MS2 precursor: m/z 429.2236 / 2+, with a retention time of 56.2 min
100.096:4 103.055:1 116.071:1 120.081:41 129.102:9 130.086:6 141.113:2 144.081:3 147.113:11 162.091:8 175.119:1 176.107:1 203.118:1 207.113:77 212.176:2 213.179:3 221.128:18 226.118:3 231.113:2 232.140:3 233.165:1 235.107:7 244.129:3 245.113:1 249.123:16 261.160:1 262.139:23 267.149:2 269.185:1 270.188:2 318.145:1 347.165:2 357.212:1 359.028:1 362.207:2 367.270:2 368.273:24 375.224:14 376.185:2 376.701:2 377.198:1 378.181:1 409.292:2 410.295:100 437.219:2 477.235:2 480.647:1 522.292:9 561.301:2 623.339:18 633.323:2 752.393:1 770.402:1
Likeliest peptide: SFTFLDK 99%
Molecular formula: C41H60N8O12 | Monoisotopic mass: 856.4331 Da | Precursor error: -0.5 ppm | Intensity explained: 60% | Backbone bonds with an ion: 6 of 6 | Taxon: Drosophila melanogaster | Measured neutral mass: 856.433 Da | Residues whose order the peaks leave open: none
Annotation: F immonium at 120.081 | y1-H2O at 129.102 | y1-NH3 at 130.086 | y1 at 147.113 | a2 at 207.113 | internal FT-CO at 221.128 | internal FT-H2O at 231.113 | internal FL-CO at 233.165 | b2 at 235.107 | y2-H2O at 244.129 | y2-NH3 at 245.113 | internal FT at 249.123 | internal FL at 261.160 | y2 at 262.139 | b3-H2O at 318.145 | y3-H2O at 357.212 | internal TFL at 362.207 | y3 at 375.224 | internal FLD at 376.185 | y6-H2O++ at 376.701 | y6-NH3++ at 377.198 | internal TFLD at 477.235 | y4 at 522.292 | y5 at 623.339 | y6-H2O at 752.393 | y6 at 770.402

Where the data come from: This sample is of Drosophila melanogaster origin. The digestion used trypsin. Data were collected with HCD fragmentation on Q Exactive.